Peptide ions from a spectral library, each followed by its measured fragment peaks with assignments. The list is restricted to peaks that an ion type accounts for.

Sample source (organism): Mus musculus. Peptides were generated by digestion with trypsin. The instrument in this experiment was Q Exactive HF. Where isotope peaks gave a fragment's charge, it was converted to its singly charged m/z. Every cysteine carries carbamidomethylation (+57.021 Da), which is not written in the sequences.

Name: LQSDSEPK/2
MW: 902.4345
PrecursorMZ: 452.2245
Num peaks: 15
70.0651 13 P immonium
84.0444 6 E-18 immonium
84.0807 11 K-17 immonium
86.0964 100 L/I immonium
101.0711 3 Q immonium
102.0549 11 E immonium
129.1022 13 y1-18
130.0869 5 y1-17
147.1127 10 y1
225.1234 12 b2-17
226.1553 10 y2-18
242.1501 11 b2
244.1650 51 y2
460.2396 5 y4
662.2943 9 y6
Posterior probability: 95%

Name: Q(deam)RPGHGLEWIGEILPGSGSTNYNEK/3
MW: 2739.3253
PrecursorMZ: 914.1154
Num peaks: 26
202.0805 5 int. GSG
216.0967 5 int. TN
242.1131 5 int. PGS
258.1439 4 y2-18
269.1240 11 b2-17
286.1508 14 b2
300.1547 10 int. GLE
373.1660 5 y3-17
390.1968 7 y3
438.7183 11 b8^2
553.2603 9 y4
577.2643 15 y11^2
588.3008 21 b10^2
667.3153 13 y5
672.3293 10 b12-18^2
729.3708 8 b7-18
737.8755 7 b13^2
876.4291 22 b8
912.4075 9 y8
1056.4580 17 y10
1062.5157 31 b9
1136.4987 10 y11-17
1153.5087 100 y11
1232.6207 26 b11
1361.6554 84 b12
1474.7507 6 b13
Posterior probability: 95%

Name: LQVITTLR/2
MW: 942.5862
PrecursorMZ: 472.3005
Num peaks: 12
72.0806 8 V immonium
74.0600 4 T immonium
86.0962 100 L/I immonium
158.0936 4 y1-17
175.1186 15 y1
225.1236 10 b2-17
242.1494 36 b2
271.1760 6 y2-17
406.7516 4 y7-18^2
490.2987 17 y4
603.3774 12 y5
702.4446 17 y6
Posterior probability: 98%